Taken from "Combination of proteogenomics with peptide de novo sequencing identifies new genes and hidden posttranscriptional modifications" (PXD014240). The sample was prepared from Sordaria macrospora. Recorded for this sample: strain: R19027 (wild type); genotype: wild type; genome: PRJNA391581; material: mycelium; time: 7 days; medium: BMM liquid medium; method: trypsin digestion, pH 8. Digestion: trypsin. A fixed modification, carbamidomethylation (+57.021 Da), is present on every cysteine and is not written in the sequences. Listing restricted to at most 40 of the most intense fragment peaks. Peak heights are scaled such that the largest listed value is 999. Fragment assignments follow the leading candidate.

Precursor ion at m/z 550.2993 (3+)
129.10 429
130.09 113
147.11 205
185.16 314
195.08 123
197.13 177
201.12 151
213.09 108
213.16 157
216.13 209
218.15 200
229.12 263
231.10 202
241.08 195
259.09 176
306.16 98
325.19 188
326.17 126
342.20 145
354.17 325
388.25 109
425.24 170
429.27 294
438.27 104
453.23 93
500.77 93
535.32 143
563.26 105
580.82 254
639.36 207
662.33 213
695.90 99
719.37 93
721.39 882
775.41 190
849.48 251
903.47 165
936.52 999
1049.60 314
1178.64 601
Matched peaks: [(147.11, "y1 +K"), (218.15, "y2 +A"), (388.25, "y4 +GL"), (535.32, "y5 +F"), (721.39, "y7 +GE"), (849.48, "y8 +K"), (425.24, "y8++"), (936.52, "y9 +S"), (1049.60, "y10 +I"), (1178.64, "y11 +E"), (639.36, "y12++ +V"), (695.90, "y13++ +L"), (259.09, "b2 +EE"), (129.10, "y1-H2O"), (130.09, "y1-NH3"), (201.12, "y2-NH3"), (580.82, "y11-H2O++"), (241.08, "b2-H2O"), (354.17, "b3-H2O"), (453.23, "b4-H2O"), (231.10, "a2"), (185.16, "internal-LV-CO"), (213.16, "internal-LV"), (216.13, "internal-SK"), (229.12, "internal-VE"), (342.20, "internal-ELV")]
First choice: EELVEISKGEFGLAK (prob. 99%)
Elemental formula: C74H121N17O25 | Theoretical neutral mass: 1647.8720 Da | Cleavages seen: 11 of 14 | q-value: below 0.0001 | Measured neutral mass: 1647.876 Da | Order not fixed by the main ion series: G9-E10, G12-L13